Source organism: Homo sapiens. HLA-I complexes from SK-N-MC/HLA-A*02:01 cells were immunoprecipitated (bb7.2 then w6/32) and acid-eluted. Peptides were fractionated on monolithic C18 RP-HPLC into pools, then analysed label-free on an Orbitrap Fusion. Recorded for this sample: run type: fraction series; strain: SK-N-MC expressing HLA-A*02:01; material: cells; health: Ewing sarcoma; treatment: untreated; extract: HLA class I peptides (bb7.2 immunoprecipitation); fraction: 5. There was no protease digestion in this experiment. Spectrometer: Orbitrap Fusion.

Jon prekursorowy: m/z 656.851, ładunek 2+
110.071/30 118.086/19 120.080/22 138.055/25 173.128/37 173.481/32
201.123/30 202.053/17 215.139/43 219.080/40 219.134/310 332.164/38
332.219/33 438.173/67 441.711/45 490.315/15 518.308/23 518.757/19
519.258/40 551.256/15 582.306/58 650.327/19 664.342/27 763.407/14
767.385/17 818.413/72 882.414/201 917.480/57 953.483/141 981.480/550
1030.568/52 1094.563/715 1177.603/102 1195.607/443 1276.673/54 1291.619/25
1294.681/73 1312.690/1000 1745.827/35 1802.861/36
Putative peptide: AM(ox)LLHGQDVITV [99%]
Modified residues: oxidation on M2
Molecular formula: C57H97N15O18S
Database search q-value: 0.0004
Organism: Homo sapiens
Stretches of unproven order: A1-M2, L4-H5, G6-Q7
Labelled peaks: 118.086: y_1+ | 219.134: y_2+ | 332.219: y_3+ | 219.080: b_2+ | 332.164: b_3+ | 582.306: b_5+ | 767.385: b_7+ | 882.414: b_8+ | 441.711: b_8++ | 981.480: b_9+ | 1094.563: b_10+ | 1195.607: b_11+ | 201.123: y_2-H2O+ | 518.308: b_5-CH4SO+ | 818.413: b_8-CH4SO+ | 917.480: b_9-CH4SO+ | 1030.568: b_10-CH4SO+ | 1177.603: b_11-H2O+ | 953.483: a_9+ | 1312.690: precursor+ | 215.139: internal IT | 438.173: internal HGQD | 110.071: imm. H